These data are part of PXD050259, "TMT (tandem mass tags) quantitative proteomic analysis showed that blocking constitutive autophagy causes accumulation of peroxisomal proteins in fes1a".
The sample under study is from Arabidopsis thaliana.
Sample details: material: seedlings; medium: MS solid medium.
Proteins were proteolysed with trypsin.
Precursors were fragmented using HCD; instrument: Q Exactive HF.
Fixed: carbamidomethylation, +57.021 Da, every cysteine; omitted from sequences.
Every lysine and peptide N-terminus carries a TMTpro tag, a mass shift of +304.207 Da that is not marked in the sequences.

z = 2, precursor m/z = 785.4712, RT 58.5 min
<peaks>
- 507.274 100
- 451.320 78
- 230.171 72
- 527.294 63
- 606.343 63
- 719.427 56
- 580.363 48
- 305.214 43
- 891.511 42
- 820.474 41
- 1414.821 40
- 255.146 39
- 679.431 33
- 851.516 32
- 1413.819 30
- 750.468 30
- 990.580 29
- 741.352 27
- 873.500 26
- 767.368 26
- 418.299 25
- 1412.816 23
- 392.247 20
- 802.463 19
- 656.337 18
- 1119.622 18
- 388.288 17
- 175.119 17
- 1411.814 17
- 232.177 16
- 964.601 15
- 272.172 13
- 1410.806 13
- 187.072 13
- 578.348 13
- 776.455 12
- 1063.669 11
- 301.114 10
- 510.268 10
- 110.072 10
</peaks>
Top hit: SDVLTAVEK
Match probability: 99%
Modifications: only the fixed ones; Elemental formula: C57[13C]14H122N12[15N]4O22; Intensity explained: 58%; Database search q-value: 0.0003; Measured neutral mass: 1568.928 Da; Stretches of unproven order: none
Fragment ions: 305.214 whole tag; 392.247 b1+; 451.320 y1+; 507.274 b2+; 578.348 a3+; 580.363 y2+; 606.343 b3+; 679.431 y3+; 719.427 b4+; 750.468 y4+; 802.463 b5-H2O+; 820.474 b5+; 851.516 y5+; 873.500 b6-H2O+; 891.511 b6+; 964.601 y6+; 990.580 b7+; 1063.669 y7+; 1119.622 b8+